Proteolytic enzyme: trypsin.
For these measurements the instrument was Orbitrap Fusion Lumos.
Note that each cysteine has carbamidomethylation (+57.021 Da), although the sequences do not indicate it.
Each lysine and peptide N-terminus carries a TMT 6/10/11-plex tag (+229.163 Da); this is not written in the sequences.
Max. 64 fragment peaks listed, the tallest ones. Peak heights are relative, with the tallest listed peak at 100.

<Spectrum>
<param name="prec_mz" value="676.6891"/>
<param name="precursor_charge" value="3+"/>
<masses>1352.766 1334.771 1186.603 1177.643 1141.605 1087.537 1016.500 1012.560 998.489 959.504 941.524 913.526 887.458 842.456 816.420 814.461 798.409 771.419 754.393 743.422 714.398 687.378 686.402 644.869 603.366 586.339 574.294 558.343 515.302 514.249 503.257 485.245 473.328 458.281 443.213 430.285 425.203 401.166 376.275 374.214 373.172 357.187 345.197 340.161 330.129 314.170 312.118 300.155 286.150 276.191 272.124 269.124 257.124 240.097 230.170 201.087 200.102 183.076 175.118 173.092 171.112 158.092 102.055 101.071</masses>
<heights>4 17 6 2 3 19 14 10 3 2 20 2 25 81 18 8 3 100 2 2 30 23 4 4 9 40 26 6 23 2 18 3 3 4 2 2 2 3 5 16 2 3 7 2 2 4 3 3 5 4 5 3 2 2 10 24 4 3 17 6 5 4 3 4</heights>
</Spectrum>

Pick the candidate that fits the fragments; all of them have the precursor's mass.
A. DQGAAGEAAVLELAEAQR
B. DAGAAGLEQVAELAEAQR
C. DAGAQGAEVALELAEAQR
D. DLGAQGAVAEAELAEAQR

Candidate D. Matched b and y ions: 7 for A, 9 for B, 7 for C and 20 for D.

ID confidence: very high
Marked peaks: b6 771.419 | b7 842.456 | b4 586.339 | b5 714.398 | y5 574.294 | y8 887.458 | internal-AE 201.087 | b3 515.302 | y6 687.378 | b8 941.524 | y10 1087.537 | y4 503.257 | y7 816.420 | y1 175.118 | y3 374.214 | y9 1016.500 | b9 1012.560 | intact tag 230.170 | a7 814.461 | b1 345.197 | a4 558.343 | internal-AE-28 173.092 | y11 1186.603 | internal-AEA 272.124 | y2-17 286.150 | internal-LG 171.112 | internal-AEL 314.170 | internal-AQ 200.102 | b2 458.281 | y1-17 158.092 | Imm-Q 101.071 | a5 686.402 | internal-EAE-18 312.118 | y4-18 485.245 | internal-AEAE 401.166 | b10 1141.605 | y3-17 357.187 | internal-AE-18 183.076 | y7-18 798.409 | internal-VAE 300.155 | Imm-E 102.055 | y9-18 998.489 | a8 913.526 | a2 430.285 | internal-EAEL 443.213 | internal-EAE 330.129 | a6 743.422 | internal-GAQ 257.124 | b6-17 754.393